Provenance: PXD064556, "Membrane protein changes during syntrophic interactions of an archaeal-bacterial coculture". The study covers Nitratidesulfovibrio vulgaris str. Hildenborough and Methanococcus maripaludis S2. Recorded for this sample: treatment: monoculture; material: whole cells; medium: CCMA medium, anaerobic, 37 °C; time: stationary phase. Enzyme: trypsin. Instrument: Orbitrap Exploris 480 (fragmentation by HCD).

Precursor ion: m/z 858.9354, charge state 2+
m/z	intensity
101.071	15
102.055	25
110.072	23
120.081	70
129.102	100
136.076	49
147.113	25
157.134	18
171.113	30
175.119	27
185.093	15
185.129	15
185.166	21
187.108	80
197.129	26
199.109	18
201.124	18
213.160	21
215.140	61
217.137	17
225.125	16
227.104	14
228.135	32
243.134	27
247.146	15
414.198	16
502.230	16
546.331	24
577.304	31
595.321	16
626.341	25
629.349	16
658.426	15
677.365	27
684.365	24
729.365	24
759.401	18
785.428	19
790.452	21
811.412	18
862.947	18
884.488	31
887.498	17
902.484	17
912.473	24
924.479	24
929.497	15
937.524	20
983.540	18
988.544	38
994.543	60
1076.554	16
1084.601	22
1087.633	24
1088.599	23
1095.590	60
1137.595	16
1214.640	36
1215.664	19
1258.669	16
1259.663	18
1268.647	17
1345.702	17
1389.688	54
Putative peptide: EIESYTGFIMGSLAAK
Certainty: near certain, 99%
Molecular formula: C77H121N17O25S
Monoisotopic mass: 1715.8440 Da
Precursor error: +7.1 ppm
Matched intensity: 40%
Bond coverage: 10 of 15
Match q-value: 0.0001
Organism: Methanococcus maripaludis
Labelled peaks: 102.055 a1, 120.081 imm. F, 129.102 y1-18, 136.076 imm. Y, 147.113 y1, 201.124 y2-17, 215.140 a2, 225.125 b2-18, 243.134 b2, 546.331 y6, 677.365 y7, 729.365 y14-17^2+, 790.452 y8, 937.524 y9, 994.543 y10, 1095.590 y11, 1258.669 y12, 1259.663 y12 iso1, 1345.702 y13
Probable co-eluting peptide: KDLGYPPLVTPTSQIVGTQAVMNVLTDERYK, charge 4, m/z 859.21; its peaks: 577.304 b5, 595.321 y4, 884.488 b8, 924.479 y7, 1084.601 b10, 1137.595 y9